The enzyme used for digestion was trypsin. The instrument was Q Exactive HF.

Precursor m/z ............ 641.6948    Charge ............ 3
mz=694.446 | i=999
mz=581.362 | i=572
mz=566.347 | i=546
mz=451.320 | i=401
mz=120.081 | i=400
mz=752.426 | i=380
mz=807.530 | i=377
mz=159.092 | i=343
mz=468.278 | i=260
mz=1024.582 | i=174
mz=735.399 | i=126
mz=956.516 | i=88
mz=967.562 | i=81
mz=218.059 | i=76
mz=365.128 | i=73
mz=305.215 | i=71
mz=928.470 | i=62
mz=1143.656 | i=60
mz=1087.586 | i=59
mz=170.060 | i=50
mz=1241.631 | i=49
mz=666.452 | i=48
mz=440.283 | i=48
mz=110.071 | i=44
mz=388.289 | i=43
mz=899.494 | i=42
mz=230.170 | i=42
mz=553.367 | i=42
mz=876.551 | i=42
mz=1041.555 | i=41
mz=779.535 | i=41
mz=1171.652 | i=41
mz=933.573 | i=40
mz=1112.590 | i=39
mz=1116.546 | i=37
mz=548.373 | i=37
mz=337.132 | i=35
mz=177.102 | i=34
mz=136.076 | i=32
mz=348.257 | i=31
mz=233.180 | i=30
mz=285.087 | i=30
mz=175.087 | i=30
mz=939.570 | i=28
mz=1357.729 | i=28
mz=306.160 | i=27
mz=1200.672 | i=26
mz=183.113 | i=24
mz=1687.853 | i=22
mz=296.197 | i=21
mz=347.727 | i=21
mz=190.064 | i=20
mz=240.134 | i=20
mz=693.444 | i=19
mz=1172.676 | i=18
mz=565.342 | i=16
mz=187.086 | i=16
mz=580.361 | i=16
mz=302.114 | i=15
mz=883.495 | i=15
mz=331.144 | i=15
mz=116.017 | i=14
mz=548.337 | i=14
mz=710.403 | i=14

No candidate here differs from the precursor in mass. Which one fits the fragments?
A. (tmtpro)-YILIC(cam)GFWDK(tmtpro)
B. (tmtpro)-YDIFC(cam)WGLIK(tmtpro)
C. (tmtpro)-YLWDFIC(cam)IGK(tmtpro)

Choose A, (tmtpro)-YILIC(cam)GFWDK(tmtpro).

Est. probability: 0.99
Assigned peaks:
120.081  imm(F)
136.076  imm(Y)
159.092  imm(W)
190.064  internal-C(cam)G-CO
218.059  internal-C(cam)G
302.114  internal-WD
305.215  intact tag
331.144  internal-IC(cam)G
365.128  internal-C(cam)GF
440.283  a1
451.320  y1
468.278  b1
548.337  y2-H2O
553.367  a2
566.347  y2
581.362  b2
666.452  a3
694.446  b3
735.399  y3-NH3
752.426  y3
779.535  a4
807.530  b4
899.494  y4
939.570  a5
956.516  y5
967.562  b5
1024.582  b6
1116.546  y6
1143.656  a7
1171.652  b7
1357.729  b8